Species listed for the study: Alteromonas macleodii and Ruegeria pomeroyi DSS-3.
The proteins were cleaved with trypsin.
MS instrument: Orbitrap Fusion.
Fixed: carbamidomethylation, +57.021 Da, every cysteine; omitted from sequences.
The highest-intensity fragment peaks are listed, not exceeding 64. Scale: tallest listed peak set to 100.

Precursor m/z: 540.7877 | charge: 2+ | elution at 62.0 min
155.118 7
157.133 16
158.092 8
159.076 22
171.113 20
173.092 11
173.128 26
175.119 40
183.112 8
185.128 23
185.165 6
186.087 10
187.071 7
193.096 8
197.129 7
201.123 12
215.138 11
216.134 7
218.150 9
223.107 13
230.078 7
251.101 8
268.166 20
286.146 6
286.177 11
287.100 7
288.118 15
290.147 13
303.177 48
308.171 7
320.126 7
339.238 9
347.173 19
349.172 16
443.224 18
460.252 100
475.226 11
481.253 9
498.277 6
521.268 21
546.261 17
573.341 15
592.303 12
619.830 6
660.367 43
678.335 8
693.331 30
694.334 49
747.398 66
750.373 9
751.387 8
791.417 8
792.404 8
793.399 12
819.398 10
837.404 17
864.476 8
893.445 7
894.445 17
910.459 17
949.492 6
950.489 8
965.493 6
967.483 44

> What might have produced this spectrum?
LGYSSIPTSR, 99%

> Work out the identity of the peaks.
y1 at 175.119; y4 at 460.252; y5 at 573.341; y6 at 660.367; y7 at 747.398; y8 at 910.459; y9 at 967.483; b2 at 171.113; y1-NH3 at 158.092; y4-NH3 at 443.224
Another precursor seems to contribute: LATVFAGDQR/2 at m/z 539.29, with b2 at 185.128; b3 at 286.177; y2 at 303.177; y4 at 475.226; y5 at 546.261; y6 at 693.331; y7 at 792.404; y8 at 893.445